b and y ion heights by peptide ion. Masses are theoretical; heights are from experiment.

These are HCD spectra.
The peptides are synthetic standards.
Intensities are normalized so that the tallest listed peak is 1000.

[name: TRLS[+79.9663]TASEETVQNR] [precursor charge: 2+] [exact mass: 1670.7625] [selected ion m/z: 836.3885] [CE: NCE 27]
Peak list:
mz:175.119 ab:340 <y1>
mz:258.156 ab:540 <b2>
mz:289.162 ab:210 <y2>
mz:371.240 ab:220 <b3>
mz:417.220 ab:280 <y3>
mz:516.289 ab:240 <y4>
mz:538.238 ab:280 <b4>
mz:617.337 ab:640 <y5>
mz:639.286 ab:130 <b5>
mz:692.311 ab:80 <b12++>
mz:710.323 ab:300 <b6>
mz:746.379 ab:470 <y6>
mz:797.355 ab:110 <b7>
mz:875.422 ab:300 <y7>
mz:926.398 ab:240 <b8>
mz:962.454 ab:610 <y8>
mz:1033.491 ab:600 <y9>
mz:1055.441 ab:310 <b9>
mz:1134.539 ab:1000 <y10>
mz:1255.557 ab:130 <b11>
mz:1301.537 ab:130 <y11>
mz:1414.621 ab:190 <y12>
mz:1497.658 ab:140 <b13>

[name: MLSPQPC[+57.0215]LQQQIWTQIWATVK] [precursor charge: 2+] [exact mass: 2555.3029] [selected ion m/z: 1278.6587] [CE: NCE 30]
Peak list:
mz:147.113 ab:60 <y1>
mz:245.132 ab:130 <b2>
mz:246.181 ab:70 <y2>
mz:332.164 ab:180 <b3>
mz:347.229 ab:360 <y3>
mz:418.266 ab:420 <y4>
mz:429.217 ab:40 <b4>
mz:557.275 ab:260 <b5>
mz:604.345 ab:880 <y5>
mz:717.429 ab:260 <y6>
mz:814.359 ab:40 <b7>
mz:845.488 ab:180 <y7>
mz:927.443 ab:70 <b8>
mz:946.536 ab:420 <y8>
mz:1000.525 ab:1000 <y16++>
mz:1055.501 ab:130 <b9>
mz:1113.080 ab:330 <y18++>
mz:1132.615 ab:660 <y9>
mz:1156.596 ab:170 <y19++>
mz:1245.699 ab:290 <y10>
mz:1373.758 ab:260 <y11>
mz:1501.816 ab:190 <y12>
mz:1629.875 ab:120 <y13>

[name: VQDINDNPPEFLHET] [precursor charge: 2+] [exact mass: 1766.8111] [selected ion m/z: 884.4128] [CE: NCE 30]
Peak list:
mz:228.134 ab:340 <b2>
mz:343.161 ab:590 <b3>
mz:386.167 ab:190 <y3>
mz:456.245 ab:80 <b4>
mz:485.237 ab:50 <y8++>
mz:499.251 ab:70 <y4>
mz:646.320 ab:110 <y5>
mz:685.315 ab:50 <b6>
mz:775.362 ab:30 <y6>
mz:872.415 ab:180 <y7>
mz:969.468 ab:1000 <y8>
mz:1083.510 ab:150 <y9>
mz:1198.537 ab:70 <y10>
mz:1312.580 ab:200 <y11>
mz:1425.664 ab:50 <y12>
mz:1540.691 ab:110 <y13>

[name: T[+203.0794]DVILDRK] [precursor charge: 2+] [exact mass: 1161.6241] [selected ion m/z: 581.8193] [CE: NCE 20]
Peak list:
mz:303.214 ab:1000 <y2>
mz:372.242 ab:210 <y6++>
mz:418.241 ab:120 <y3>
mz:420.161 ab:160 <b2>
mz:519.230 ab:160 <b3>
mz:531.325 ab:160 <y4>
mz:644.409 ab:530 <y5>
mz:743.477 ab:560 <y6>

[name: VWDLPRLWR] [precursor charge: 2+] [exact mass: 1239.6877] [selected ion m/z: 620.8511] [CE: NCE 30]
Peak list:
mz:175.119 ab:220 <y1>
mz:286.155 ab:100 <b2>
mz:361.198 ab:10 <y2>
mz:364.222 ab:100 <y5++>
mz:401.182 ab:190 <b3>
mz:420.764 ab:1000 <y6++>
mz:474.282 ab:30 <y3>
mz:478.277 ab:80 <y7++>
mz:514.266 ab:10 <b4>
mz:571.317 ab:90 <y8++>
mz:727.436 ab:40 <y5>
mz:767.420 ab:30 <b6>
mz:955.547 ab:50 <y7>
mz:1066.583 ab:120 <b8>

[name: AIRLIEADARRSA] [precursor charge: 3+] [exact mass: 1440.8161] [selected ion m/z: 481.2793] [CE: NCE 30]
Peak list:
mz:245.148 ab:120 <y4++>
mz:280.667 ab:1000 <y5++>
mz:338.180 ab:20 <y6++>
mz:341.230 ab:10 <b3>
mz:373.699 ab:100 <y7++>
mz:494.762 ab:20 <y9++>
mz:551.304 ab:40 <y10++>
mz:567.398 ab:20 <b5>
mz:696.440 ab:60 <b6>
mz:882.504 ab:290 <b8>

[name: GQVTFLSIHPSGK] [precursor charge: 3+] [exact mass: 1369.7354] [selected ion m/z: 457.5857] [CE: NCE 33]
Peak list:
mz:147.113 ab:80 <y1>
mz:186.087 ab:1000 <b2>
mz:204.134 ab:70 <y2>
mz:263.143 ab:40 <y5++>
mz:285.156 ab:90 <b3>
mz:291.166 ab:110 <y3>
mz:319.685 ab:20 <y6++>
mz:363.201 ab:90 <y7++>
mz:388.219 ab:890 <y4>
mz:419.743 ab:170 <y8++>
mz:493.277 ab:100 <y9++>
mz:525.278 ab:260 <y5>
mz:533.272 ab:10 <b5>
mz:543.801 ab:70 <y10++>
mz:593.335 ab:10 <y11++>
mz:638.362 ab:150 <y6>
mz:725.394 ab:730 <y7>
mz:838.478 ab:530 <y8>
mz:985.547 ab:180 <y9>
mz:1086.594 ab:40 <y10>

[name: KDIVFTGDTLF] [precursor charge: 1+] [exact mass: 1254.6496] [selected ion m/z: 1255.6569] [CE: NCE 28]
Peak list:
mz:244.129 ab:180 <b2>
mz:279.170 ab:20 <y2>
mz:357.213 ab:140 <b3>
mz:456.282 ab:360 <b4>
mz:552.266 ab:30 <y5>
mz:603.350 ab:580 <b5>
mz:653.314 ab:80 <y6>
mz:704.398 ab:450 <b6>
mz:761.419 ab:180 <b7>
mz:800.383 ab:240 <y7>
mz:876.446 ab:680 <b8>
mz:899.451 ab:60 <y8>
mz:977.494 ab:530 <b9>
mz:1090.578 ab:1000 <b10>